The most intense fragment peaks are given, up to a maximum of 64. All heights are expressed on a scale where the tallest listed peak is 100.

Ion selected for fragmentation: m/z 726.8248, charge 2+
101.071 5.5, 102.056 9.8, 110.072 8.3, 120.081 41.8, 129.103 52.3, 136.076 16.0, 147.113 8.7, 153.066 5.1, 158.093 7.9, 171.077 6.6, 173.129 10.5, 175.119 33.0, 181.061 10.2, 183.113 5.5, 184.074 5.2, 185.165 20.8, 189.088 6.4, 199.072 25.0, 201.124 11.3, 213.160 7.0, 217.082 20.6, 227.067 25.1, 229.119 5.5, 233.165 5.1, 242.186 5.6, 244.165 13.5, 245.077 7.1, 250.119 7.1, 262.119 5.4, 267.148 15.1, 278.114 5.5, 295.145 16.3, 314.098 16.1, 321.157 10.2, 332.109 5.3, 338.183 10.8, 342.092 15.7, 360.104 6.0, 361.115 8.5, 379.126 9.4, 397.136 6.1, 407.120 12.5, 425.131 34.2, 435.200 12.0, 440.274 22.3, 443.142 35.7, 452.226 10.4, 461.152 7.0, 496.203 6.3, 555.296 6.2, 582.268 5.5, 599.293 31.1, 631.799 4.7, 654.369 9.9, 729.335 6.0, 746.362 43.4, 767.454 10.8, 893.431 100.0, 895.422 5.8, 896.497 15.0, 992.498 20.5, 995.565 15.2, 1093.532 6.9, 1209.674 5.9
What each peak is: {"102.06": "a1", "120.08": "imm F", "136.08": "imm Y", "158.09": "y1-NH3", "173.13": "int(TV-CO)", "175.12": "y1", "183.11": "int(TV-H2O)", "201.12": "int(TV)", "217.08": "a2", "227.07": "b2-H2O", "245.08": "b2", "250.12": "int(NY-CO)", "262.12": "int(FN)", "267.15": "int(FF-CO)", "278.11": "int(NY)", "295.15": "int(FF)", "321.16": "y2-NH3", "332.11": "a3", "338.18": "y2", "342.09": "b3-H2O", "360.10": "b3", "435.20": "y3-NH3", "443.14": "b4-H2O", "452.23": "y3", "461.15": "b4", "582.27": "y4-NH3", "599.29": "y4", "729.34": "y5-NH3", "746.36": "y5", "893.43": "y6", "992.50": "y7"}
Proposed peptides:
1) EDDTVFFFNYR [99%]
Formula: C68H89N15O21
Calculated mass: 1451.6357 Da
Matched intensity: 59%
Backbone bonds with an ion: 9 of 10
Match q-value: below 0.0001
Taxon: Neurospora crassa
Residues the ladder does not order: E1-D2

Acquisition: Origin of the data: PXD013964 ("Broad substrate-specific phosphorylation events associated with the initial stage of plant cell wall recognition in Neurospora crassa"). Organism(s): Neurospora crassa. Conditions of this sample: strain: FGSC 2489; genotype: wild type; medium: Vogel's salts, pre-grown on 2% sucrose; treatment: D-galacturonic acid + L-rhamnose; dose: 1 mM each; time: 2 minute. Cleaved with trypsin. Note that the instrument was Q Exactive.